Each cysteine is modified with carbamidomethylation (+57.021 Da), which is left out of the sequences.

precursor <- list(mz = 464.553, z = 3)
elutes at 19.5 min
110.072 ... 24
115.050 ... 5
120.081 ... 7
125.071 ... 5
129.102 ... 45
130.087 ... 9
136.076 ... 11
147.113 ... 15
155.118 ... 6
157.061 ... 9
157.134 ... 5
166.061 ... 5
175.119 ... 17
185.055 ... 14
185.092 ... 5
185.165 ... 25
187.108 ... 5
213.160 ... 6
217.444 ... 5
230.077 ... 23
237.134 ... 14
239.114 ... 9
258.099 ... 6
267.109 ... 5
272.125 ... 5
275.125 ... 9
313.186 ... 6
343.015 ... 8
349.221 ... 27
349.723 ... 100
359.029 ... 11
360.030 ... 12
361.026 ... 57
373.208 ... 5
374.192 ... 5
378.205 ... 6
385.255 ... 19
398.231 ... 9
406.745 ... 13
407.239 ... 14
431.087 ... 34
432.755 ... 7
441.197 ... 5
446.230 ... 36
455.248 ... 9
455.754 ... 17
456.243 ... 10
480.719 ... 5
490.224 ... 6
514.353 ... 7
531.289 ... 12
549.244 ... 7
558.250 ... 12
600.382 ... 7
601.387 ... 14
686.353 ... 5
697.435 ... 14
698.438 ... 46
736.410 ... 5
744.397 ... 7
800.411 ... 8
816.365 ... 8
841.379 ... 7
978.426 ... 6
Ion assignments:
147.11: y1 +K
213.16: b2 +IV
129.10: y1-H2O
130.09: y1-NH3
841.38: y7-CH4SO
185.17: a2
110.07: H immonium
120.08: F immonium
Match: IVHHTSFEM(ox)M(ox)K (possible, 60%)

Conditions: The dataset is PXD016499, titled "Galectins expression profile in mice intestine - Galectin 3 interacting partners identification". This one is from Mus musculus. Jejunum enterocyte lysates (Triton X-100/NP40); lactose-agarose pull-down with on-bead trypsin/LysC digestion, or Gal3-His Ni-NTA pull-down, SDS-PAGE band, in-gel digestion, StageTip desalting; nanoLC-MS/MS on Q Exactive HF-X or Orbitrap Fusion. Recorded for this sample: strain: C57BL/6; material: jejunum enterocytes. Cleavage enzyme: trypsin. Spectra were acquired by HCD fragmentation.